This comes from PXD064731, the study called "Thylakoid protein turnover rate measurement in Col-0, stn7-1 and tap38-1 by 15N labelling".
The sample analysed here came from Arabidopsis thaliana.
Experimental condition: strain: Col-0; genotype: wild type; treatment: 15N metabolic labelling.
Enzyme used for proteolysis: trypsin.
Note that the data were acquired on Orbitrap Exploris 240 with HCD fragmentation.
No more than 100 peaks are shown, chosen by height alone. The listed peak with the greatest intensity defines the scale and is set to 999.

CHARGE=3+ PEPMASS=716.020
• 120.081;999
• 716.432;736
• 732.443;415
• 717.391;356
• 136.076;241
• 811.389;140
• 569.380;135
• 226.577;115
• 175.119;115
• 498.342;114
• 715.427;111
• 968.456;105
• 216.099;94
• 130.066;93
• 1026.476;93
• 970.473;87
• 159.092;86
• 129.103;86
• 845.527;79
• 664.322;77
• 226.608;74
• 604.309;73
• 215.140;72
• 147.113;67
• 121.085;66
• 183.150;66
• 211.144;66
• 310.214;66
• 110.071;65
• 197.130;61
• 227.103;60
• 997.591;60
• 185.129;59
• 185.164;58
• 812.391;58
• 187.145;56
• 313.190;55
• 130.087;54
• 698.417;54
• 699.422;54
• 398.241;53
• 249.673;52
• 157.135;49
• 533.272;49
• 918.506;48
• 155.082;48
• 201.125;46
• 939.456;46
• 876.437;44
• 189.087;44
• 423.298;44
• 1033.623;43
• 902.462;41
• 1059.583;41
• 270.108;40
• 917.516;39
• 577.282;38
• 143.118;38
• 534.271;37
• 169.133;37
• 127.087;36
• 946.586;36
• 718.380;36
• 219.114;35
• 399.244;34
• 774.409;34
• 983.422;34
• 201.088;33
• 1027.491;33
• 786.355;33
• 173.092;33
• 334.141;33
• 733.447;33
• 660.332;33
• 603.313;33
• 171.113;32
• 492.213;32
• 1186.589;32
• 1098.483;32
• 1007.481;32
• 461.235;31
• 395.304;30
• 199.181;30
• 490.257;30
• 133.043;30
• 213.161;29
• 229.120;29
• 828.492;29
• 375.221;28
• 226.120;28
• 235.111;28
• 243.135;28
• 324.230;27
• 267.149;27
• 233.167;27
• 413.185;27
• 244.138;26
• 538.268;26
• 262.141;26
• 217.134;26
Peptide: LAQFAELEAFSQFSSDLDK
Confidence: secure
Mods: none
Chemical formula: C97H144N22O33
Theoretical neutral mass: 2145.0266 Da
Matched intensity: 27%
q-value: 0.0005
Protein match: ATP synthase subunit alpha, chloroplastic (atpA, P56757)
Protein positions: 387-405
Observed mass: 2145.038 Da
Peptide ends: one end was not made by the enzyme
Order not fixed by the main ion series: L1-A2, F4-E6, L7-E8, A9-F10
Assignments:
- imm F, 120.081
- y7+, 811.389
- y9+, 1026.476
- y1-H2O+, 129.103
- y6+, 664.322
- y1+, 147.113
- imm F 13C, 121.085
- b2+, 185.129
- y7+ 13C, 812.391
- b3+, 313.190
- y1-NH3+, 130.087
- a2+, 157.135
- y8+, 939.456
- b8+, 902.462
- y5+, 577.282
- b6+, 660.332
- y4+, 490.257
- y3+, 375.221
- y2+, 262.141